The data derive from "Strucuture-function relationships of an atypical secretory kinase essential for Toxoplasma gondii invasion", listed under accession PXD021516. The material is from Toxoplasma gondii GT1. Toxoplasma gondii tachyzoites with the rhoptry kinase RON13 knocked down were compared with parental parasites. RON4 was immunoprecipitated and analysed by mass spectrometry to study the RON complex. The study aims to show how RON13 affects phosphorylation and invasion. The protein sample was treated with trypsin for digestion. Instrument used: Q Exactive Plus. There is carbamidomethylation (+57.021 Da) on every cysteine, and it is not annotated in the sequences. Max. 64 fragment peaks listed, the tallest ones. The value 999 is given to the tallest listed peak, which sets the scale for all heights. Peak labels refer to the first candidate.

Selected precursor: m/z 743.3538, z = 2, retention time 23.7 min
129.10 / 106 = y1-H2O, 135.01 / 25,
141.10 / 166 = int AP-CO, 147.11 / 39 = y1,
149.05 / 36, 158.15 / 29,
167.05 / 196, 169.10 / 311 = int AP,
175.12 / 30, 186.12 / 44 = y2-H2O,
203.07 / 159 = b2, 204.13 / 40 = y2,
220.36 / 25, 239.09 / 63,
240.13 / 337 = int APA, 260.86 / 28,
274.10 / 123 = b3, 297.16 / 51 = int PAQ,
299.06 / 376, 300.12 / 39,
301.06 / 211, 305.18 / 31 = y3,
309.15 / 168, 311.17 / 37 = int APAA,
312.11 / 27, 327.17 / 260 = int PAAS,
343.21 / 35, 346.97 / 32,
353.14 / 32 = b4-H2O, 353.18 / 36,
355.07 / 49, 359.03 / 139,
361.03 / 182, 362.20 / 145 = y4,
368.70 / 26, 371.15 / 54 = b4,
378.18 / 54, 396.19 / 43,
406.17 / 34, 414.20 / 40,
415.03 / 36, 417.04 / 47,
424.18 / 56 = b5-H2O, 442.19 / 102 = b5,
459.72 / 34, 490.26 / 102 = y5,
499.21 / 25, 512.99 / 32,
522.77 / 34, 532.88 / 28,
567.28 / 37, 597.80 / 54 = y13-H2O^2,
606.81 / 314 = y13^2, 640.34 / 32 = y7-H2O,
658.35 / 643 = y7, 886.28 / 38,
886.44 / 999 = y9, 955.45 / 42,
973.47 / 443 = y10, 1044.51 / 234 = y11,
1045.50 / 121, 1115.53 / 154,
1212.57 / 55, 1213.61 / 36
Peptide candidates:
  SDAPAASPMPAQGTGK: firm, 99%
PTMs: none; Calculated mass: 1484.6929 Da; Bonds covered: 12 of 15; From protein: RNA helicase (TGGT1_220860, A0A125YVU2); Location: 232-247; Neutral mass: 1484.693 Da